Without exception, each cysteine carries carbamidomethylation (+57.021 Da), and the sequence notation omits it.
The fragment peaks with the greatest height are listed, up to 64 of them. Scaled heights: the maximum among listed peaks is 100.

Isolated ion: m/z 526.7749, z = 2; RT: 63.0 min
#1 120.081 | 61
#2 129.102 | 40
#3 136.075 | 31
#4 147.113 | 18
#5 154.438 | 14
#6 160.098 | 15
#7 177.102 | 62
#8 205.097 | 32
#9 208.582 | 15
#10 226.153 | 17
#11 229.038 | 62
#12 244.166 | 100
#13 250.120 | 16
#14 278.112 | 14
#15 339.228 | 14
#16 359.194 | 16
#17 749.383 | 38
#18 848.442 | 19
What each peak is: y2 = 244.17 | a2 = 177.10 | immonium F = 120.08 | y1-H2O = 129.10 | y6 = 749.38 | b2 = 205.10 | immonium Y = 136.08 | y1 = 147.11 | y2-H2O = 226.15 | y3 = 359.19 | internal NY-CO = 250.12 | internal NY = 278.11
Best match: GFVNYIDPK, probability 0.99
Molecular formula: C50H73N11O14
Theoretical neutral mass: 1051.5338 Da
Mass error: +1.3 ppm
Backbone bonds with an ion: 5 of 8
Peptide ends: one end was not made by the enzyme

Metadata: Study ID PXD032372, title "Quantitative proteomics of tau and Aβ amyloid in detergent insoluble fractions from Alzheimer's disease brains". organism=Homo sapiens. Sample details: material: frontal cortex; clinical group: Alzheimer's disease. Digest: trypsin. How were the spectra acquired? On Orbitrap Eclipse, using HCD.